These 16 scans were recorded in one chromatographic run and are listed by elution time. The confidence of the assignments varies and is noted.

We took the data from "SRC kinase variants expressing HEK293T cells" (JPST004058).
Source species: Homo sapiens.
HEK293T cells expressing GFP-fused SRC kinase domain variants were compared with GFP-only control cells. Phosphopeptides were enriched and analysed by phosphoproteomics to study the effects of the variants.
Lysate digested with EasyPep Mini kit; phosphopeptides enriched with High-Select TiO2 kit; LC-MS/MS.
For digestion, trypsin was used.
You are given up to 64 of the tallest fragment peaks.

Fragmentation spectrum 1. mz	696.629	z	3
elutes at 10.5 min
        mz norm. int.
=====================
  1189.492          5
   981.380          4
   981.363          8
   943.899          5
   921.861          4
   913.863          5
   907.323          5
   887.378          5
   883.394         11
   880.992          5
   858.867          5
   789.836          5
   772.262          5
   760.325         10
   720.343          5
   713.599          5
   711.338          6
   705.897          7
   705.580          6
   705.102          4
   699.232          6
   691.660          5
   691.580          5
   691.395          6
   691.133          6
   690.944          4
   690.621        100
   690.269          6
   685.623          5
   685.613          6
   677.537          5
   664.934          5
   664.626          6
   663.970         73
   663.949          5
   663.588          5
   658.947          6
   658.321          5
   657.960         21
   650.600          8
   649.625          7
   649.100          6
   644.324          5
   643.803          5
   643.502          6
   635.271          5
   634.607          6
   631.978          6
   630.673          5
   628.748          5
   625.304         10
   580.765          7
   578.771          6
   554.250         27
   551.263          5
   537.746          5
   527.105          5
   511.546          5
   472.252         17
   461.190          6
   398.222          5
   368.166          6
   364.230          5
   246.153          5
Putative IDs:
- EGQGGAGRTS[Phospho]PGGRTS[Phospho]PEAR, probability 75%
- EGQGGAGRT[Phospho]SPGGRTS[Phospho]PEAR, probability 5%
- EGQGGAGRTS[Phospho]PGGRT[Phospho]SPEAR, probability 5%
Same sequence; the site is what is uncertain.
Species: Homo sapiens
What each peak is (first sequence):
246.153: y2
472.252: y4
554.250: y10++
628.748: y11-H2O++
634.607: y18+++
663.970: prec-H3PO4+++
690.621: prec-H2O+++
690.944: prec-NH3+++
858.867: y16++
883.394: b10-H3PO4
887.378: y17++
921.861: b18++
981.380: b10

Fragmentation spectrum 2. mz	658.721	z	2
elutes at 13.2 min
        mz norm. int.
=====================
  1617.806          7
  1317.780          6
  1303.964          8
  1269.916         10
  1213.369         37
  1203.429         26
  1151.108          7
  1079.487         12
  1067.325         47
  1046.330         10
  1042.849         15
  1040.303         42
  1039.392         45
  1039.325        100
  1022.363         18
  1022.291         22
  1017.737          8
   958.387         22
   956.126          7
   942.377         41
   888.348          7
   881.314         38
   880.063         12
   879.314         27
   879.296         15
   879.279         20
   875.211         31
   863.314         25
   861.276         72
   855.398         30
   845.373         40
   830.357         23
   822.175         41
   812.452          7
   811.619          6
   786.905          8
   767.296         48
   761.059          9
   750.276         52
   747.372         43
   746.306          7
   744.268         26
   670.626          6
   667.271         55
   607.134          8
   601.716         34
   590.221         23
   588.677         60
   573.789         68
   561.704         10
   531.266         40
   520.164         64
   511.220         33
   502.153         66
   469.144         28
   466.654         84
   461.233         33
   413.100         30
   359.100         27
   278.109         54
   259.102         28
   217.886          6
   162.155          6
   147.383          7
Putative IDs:
- NYC[Carbamidomethyl]EC[Carbamidomethyl]Y[Phospho]EAK, probability 90%
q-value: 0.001
Species: Homo sapiens
What each peak is:
278.109: b2
520.164: y7++
590.221: y4
861.276: y6-H2O
879.296: y6
1022.291: y7-NH3
1039.325: y7

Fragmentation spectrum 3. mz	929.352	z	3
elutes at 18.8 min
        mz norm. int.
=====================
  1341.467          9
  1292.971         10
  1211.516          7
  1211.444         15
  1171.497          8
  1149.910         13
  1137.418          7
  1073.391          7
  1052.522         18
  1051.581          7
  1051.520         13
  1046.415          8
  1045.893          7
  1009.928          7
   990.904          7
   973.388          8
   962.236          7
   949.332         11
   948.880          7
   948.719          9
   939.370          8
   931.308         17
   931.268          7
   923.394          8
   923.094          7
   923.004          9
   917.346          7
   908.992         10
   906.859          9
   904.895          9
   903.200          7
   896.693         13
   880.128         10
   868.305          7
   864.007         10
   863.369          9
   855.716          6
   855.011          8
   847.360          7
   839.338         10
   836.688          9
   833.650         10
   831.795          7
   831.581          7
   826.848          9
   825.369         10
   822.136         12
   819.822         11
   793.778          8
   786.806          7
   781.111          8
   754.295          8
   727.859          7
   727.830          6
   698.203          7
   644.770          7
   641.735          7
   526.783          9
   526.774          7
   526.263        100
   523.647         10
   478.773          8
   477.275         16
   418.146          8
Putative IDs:
- SSDVHSSGSSDAHMDASGPSDS[Phospho]DMPSR, probability 25%
- SSDVHSSGSSDAHMDASGPS[Phospho]DSDMPSR, probability 15%
- SSDVHSSGSSDAHMDASGPSDSDMPS[Phospho]R, probability 10%
Same sequence; the site is what is uncertain.
What each peak is (first sequence):
896.693: prec-H3PO4+++
906.859: b19++
973.388: y9-H3PO4
1046.415: b11
1341.467: y26-NH3++

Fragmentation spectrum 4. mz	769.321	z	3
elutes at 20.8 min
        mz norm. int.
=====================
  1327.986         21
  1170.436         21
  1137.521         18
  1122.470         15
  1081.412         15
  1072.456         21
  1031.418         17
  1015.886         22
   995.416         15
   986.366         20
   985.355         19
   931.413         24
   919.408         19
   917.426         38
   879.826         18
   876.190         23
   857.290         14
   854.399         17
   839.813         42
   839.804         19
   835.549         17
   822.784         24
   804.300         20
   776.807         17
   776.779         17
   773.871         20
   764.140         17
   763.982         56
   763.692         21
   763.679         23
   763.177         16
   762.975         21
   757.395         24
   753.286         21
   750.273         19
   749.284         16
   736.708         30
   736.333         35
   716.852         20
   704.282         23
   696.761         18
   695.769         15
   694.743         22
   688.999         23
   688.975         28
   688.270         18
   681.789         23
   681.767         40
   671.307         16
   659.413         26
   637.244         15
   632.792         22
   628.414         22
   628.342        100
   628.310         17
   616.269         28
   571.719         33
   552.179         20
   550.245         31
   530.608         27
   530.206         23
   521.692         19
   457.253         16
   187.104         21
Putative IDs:
- YQHY[Phospho]GQQGQGYC[Carbamidomethyl]QPDAAVR, probability 65%
- Y[Phospho]QHYGQQGQGYC[Carbamidomethyl]QPDAAVR, probability 25%
Same sequence; the site is what is uncertain.
Species: Homo sapiens
What each peak is (first sequence):
521.692: b8++
628.342: y6
632.792: y11++
695.769: b11++
839.813: b13++
857.290: b6
879.826: b14-NH3++
985.355: b7
986.366: b7 isotope
1170.436: b9

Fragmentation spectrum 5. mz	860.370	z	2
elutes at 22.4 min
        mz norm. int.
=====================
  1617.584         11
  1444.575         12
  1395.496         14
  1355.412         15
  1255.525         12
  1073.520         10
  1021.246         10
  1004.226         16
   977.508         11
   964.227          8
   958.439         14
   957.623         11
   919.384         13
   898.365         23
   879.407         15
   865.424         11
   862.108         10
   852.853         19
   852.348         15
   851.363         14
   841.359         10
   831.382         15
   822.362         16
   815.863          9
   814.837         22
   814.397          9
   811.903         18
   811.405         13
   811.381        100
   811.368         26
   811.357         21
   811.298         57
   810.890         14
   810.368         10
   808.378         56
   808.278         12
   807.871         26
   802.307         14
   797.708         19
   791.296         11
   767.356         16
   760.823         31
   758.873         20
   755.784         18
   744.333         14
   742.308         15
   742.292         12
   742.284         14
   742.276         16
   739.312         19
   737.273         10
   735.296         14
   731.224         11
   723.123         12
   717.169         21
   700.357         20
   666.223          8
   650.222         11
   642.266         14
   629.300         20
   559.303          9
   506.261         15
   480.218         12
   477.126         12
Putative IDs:
- TTRTS[Phospho]DVGGYYYEK, probability 35%
- T[Phospho]TRTSDVGGYYYEK, probability 20%
- TT[Phospho]RTSDVGGYYYEK, probability 20%
- TTRT[Phospho]SDVGGYYYEK, probability 15%
Same sequence; the site is what is uncertain.
Species: Homo sapiens
What each peak is (first sequence):
742.276: b6
811.381: prec-H3PO4++
822.362: y6
851.363: prec-H2O++
898.365: b8
1444.575: b12

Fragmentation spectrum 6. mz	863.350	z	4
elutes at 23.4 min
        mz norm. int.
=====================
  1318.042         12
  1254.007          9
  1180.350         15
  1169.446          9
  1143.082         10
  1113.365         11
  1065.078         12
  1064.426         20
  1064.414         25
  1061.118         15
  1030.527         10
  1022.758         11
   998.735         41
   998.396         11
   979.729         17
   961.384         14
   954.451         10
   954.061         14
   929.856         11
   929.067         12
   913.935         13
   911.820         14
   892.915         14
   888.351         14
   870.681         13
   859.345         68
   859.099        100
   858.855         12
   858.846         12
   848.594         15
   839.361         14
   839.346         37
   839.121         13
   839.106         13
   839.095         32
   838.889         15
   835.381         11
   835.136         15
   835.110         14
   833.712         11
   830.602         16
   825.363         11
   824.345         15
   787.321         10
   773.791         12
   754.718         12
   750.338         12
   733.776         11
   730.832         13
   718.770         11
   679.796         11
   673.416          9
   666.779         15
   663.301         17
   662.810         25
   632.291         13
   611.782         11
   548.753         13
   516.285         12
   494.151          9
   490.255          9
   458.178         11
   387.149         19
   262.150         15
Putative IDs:
- EGEAAGGDHETES[Phospho]TSDKETDIDDRYGDLDSR, probability 30%
- EGEAAGGDHETESTS[Phospho]DKETDIDDRYGDLDSR, probability 20%
- EGEAAGGDHET[Phospho]ESTSDKETDIDDRYGDLDSR, probability 20%
- EGEAAGGDHETEST[Phospho]SDKETDIDDRYGDLDSR, probability 10%
Same sequence; the site is what is uncertain.
Species: Homo sapiens
What each peak is (first sequence):
262.150: y2
387.149: b4
458.178: b5
490.255: y4
548.753: y9++
662.810: y11++
825.363: y7
835.381: y14++
858.846: prec-H2O++++
859.099: prec-NH3++++
859.345: prec-NH3++++ isotope
998.396: y26+++
1169.446: b22-NH3++

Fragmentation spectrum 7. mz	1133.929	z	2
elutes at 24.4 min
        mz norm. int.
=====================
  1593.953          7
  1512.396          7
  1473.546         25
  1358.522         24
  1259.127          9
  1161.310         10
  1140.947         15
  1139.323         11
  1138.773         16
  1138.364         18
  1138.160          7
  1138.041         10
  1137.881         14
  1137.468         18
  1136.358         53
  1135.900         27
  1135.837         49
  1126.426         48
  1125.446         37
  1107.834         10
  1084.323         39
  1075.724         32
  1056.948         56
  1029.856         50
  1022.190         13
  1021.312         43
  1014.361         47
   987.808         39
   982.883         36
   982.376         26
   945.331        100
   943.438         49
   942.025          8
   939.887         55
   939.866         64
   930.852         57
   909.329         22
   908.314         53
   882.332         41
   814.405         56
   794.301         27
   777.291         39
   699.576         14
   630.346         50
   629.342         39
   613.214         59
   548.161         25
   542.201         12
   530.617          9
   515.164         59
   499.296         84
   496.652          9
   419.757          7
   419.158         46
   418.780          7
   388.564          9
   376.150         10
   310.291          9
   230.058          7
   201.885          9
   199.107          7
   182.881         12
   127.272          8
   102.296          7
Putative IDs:
- SSESSC[Carbamidomethyl]GVDGDY[Phospho]EDAELNPR, probability 90%
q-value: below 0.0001
Species: Homo sapiens
What each peak is:
499.296: y4
794.301: b8
814.405: y7
909.329: b9
943.438: y8
982.376: y17++
982.883: y17++ isotope
1358.522: y11
1473.546: y12

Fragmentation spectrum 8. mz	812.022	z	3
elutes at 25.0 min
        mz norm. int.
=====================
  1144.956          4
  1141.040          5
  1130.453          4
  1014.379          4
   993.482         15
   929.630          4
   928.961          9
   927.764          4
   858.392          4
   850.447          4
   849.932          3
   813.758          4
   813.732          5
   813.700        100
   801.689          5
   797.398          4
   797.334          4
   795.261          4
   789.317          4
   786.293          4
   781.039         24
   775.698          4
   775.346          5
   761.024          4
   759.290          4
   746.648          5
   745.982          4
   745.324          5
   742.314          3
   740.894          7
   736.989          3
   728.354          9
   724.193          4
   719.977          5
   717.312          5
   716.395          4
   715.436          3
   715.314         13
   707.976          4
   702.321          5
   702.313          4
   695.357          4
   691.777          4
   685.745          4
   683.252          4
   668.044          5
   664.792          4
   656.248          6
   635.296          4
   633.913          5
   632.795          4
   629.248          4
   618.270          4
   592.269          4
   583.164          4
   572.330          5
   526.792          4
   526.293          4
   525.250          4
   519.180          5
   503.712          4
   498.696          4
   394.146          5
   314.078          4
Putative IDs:
- KRSSEC[Carbamidomethyl]LDGTLT[Phospho]PSDGQSMER, probability 30%
- KRSSEC[Carbamidomethyl]LDGTLTPSDGQS[Phospho]MER, probability 15%
- KRSSEC[Carbamidomethyl]LDGTLTPS[Phospho]DGQSMER, probability 10%
Same sequence; the site is what is uncertain.
What each peak is (first sequence):
503.712: y9++
1130.453: b20++
1144.956: y20-NH3++

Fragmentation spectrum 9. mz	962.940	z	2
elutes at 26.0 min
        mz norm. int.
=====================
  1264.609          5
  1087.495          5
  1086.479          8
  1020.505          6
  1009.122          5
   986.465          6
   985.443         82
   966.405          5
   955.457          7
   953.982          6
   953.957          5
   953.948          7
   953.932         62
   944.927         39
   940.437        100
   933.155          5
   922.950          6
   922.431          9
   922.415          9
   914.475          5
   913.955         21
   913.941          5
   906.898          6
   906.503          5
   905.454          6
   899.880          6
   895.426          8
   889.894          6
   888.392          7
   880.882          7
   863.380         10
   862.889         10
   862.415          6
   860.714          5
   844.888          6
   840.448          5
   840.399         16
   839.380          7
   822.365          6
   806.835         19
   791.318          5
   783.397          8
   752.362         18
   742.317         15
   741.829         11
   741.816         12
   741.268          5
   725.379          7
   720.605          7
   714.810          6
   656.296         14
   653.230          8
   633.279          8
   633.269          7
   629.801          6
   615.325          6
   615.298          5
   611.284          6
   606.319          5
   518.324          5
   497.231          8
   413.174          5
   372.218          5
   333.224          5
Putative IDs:
- LSLEGDHSTPPSAY[Phospho]GSVK, probability 75%
- LSLEGDHSTPPSAYGS[Phospho]VK, probability 20%
Same sequence; the site is what is uncertain.
What each peak is (first sequence):
372.218: y4-H2O
611.284: b12++
615.298: b6
633.269: y5
653.230: int PPSAY[Phospho]G
741.816: y14++
742.317: y14++ isotope
752.362: b7
791.318: y7
839.380: b8
862.889: y16++
880.882: b17-H2O++
888.392: y8
889.894: b17++
913.955: prec-H3PO4++
922.431: b9-H2O
940.437: b9
953.932: prec-H2O++
985.443: y9
1086.479: y10

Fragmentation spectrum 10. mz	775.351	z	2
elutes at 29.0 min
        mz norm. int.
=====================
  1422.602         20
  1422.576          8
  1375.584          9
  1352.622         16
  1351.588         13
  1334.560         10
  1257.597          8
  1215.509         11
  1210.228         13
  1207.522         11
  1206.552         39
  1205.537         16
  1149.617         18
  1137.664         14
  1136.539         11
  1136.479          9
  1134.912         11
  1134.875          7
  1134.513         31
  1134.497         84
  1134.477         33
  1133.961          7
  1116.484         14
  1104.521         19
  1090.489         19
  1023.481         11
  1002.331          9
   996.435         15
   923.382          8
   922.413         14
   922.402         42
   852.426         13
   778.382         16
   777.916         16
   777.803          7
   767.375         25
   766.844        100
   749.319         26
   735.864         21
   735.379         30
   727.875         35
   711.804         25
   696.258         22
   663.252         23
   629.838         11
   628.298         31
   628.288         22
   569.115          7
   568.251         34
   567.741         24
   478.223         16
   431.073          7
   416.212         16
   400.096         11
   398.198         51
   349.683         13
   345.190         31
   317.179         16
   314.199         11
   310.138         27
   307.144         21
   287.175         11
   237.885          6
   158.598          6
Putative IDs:
- KSEAPDYY[Phospho]EVIR, probability 70%
- KSEAPDY[Phospho]YEVIR, probability 15%
Same sequence; the site is what is uncertain.
Species: Homo sapiens
What each peak is (first sequence):
317.179: a3
398.198: b4-H2O
416.212: b4
567.741: y8++
628.298: b6
766.844: prec-NH3++
922.402: y6
1116.484: y8-H2O
1134.477: y8
1205.537: y9
1334.560: y10
1375.584: b11

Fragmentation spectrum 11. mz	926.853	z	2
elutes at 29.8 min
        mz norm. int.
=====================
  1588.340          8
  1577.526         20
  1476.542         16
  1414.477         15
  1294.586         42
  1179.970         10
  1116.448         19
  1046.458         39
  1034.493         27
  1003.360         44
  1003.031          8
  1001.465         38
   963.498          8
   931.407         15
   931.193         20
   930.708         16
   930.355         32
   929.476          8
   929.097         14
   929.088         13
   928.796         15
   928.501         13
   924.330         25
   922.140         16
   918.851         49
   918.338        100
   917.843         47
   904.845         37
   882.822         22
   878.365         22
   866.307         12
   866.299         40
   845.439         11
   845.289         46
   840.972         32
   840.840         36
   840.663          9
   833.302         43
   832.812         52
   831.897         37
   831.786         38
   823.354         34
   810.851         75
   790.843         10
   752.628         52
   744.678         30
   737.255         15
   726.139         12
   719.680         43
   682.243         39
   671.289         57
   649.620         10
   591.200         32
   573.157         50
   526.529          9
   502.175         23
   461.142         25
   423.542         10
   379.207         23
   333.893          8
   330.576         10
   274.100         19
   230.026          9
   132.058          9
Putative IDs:
- GDQC[Carbamidomethyl]EFLHEY[Phospho]DMTK, probability 99%
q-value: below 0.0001
Species: Homo sapiens
What each peak is:
379.207: y3
461.142: b4
502.175: y7++
573.157: b5-NH3
737.255: b6
833.302: b7-NH3
840.840: y12++
845.289: b13-NH3++
866.299: y6
917.843: prec-H2O++
918.338: prec-NH3++
1003.360: y7
1116.448: b9

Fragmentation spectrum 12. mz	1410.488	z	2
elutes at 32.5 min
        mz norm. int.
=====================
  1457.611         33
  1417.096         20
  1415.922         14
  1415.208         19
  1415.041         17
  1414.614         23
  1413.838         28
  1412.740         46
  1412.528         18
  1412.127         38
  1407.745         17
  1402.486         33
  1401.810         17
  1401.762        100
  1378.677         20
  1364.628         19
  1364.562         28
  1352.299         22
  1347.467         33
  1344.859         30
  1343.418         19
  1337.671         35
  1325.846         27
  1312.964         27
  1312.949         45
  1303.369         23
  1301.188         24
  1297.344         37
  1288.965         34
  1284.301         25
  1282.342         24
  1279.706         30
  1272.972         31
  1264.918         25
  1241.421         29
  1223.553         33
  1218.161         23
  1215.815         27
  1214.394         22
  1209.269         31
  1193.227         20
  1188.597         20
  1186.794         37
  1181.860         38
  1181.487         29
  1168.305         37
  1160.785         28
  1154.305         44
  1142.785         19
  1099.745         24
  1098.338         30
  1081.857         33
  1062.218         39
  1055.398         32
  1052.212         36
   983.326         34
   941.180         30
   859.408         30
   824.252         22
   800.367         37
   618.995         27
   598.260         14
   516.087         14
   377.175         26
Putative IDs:
- GAYGGGYGGY[Phospho]DDY[Phospho]GGYNDGYGFGSDR, probability 30%
- GAYGGGY[Phospho]GGYDDY[Phospho]GGYNDGYGFGSDR, probability 10%
Same sequence; the site is what is uncertain.
What each peak is (first sequence):
377.175: y3
983.326: b10
1098.338: b11
1264.918: y23++
1364.562: y13

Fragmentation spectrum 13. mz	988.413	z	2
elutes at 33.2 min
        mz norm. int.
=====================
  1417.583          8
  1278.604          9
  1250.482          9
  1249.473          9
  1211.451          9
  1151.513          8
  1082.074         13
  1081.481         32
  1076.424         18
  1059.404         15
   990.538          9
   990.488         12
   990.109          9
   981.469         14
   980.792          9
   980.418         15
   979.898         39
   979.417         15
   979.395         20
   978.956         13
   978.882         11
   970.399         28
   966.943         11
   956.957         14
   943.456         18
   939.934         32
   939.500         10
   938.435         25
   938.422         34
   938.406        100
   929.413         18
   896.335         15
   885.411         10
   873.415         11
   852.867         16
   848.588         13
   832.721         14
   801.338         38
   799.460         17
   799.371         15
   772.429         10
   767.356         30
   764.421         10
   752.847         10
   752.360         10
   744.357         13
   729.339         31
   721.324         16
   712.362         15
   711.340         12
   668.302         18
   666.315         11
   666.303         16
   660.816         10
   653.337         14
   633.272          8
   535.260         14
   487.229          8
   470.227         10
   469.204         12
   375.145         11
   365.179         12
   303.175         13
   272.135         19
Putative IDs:
- ASDTPSGLS[Phospho]PTDTMGTAMR, probability 85%
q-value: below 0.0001
Species: Homo sapiens
What each peak is:
375.145: b4
535.260: y5
666.303: y6
711.340: b8-H2O
729.339: b8
752.360: y15-H3PO4++
767.356: y7
801.338: y15++
896.335: b9
979.395: prec-H2O++
979.898: prec-NH3++
1076.424: b11-H2O
1417.583: y13

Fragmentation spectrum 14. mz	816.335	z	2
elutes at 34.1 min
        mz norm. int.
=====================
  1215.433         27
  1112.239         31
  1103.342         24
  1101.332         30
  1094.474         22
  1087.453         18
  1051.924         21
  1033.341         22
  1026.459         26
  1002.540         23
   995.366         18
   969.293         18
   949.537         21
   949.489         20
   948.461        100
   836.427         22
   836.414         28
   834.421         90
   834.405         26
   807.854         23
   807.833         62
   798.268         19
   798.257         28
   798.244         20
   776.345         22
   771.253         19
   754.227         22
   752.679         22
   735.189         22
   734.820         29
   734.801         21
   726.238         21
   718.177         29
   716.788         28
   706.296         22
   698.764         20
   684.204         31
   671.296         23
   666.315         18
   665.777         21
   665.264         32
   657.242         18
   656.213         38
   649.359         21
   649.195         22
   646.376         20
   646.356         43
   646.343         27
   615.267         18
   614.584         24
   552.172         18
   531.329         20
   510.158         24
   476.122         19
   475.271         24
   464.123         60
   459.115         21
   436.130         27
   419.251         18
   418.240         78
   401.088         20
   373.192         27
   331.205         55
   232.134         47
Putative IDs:
- YGY[Phospho]GYNGMDLSVGR, probability 75%
- YGYGY[Phospho]NGMDLSVGR, probability 10%
- Y[Phospho]GYGYNGMDLSVGR, probability 10%
Same sequence; the site is what is uncertain.
Species: Homo sapiens
What each peak is (first sequence):
331.205: y3
418.240: y4
436.130: a3
464.123: b3
531.329: y5
646.356: y6
656.213: a5
684.204: b5
706.296: y12++
734.801: y13++
798.244: b6
807.833: prec-NH3++
834.421: y8
948.461: y9
969.293: b8-NH3
1094.474: y10-NH3
1101.332: b9

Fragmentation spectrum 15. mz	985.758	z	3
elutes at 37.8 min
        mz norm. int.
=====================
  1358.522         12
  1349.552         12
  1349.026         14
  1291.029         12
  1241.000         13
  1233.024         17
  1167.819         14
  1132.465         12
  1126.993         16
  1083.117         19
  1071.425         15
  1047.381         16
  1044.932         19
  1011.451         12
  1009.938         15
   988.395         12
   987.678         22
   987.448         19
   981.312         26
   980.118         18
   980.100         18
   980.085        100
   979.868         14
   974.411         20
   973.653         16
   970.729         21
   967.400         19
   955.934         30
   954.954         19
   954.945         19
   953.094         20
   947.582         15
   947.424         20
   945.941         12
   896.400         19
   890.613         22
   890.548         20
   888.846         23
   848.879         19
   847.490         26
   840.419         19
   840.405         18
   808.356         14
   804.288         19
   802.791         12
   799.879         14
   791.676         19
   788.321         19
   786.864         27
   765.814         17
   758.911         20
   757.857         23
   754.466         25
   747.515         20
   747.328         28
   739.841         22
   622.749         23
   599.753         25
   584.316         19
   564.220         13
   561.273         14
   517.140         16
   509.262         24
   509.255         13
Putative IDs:
- EQHLS[Phospho]ENEPVDTNSDNNLFTDTDLK, probability 85%
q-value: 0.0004
Species: Homo sapiens
What each peak is:
739.841: y13-H2O++
804.288: b6
945.941: y17-H2O++
953.094: prec-H3PO4+++
954.945: y17++
980.085: prec-NH3+++
1009.938: b18-H3PO4++
1047.381: b8
1132.465: b19++
1291.029: b22++
1358.522: b11

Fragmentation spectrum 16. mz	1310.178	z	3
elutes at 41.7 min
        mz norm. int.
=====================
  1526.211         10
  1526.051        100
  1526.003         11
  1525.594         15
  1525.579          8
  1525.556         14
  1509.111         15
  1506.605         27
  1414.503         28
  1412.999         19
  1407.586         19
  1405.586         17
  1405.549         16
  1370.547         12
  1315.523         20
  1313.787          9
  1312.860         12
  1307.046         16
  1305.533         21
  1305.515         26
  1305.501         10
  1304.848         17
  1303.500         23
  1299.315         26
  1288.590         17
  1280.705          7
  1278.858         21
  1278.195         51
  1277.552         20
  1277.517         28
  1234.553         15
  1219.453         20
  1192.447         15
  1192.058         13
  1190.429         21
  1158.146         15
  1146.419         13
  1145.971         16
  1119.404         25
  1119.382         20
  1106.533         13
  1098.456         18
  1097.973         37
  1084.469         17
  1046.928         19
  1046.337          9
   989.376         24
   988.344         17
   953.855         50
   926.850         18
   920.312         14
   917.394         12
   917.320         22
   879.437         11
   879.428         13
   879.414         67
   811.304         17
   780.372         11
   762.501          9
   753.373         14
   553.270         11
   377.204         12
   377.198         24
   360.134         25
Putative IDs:
- EETPPPVEPEEEEDTEDAGLDDWEAMAS[Phospho]DEETEK, probability 85%
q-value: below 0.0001
Species: Homo sapiens
What each peak is:
360.134: b3
377.204: y3
879.414: b8
917.320: y7
988.344: y8
1119.382: y9
1190.429: y10
1234.553: b11
1277.517: prec-H3PO4+++
1407.586: y12-H3PO4
1525.556: y26++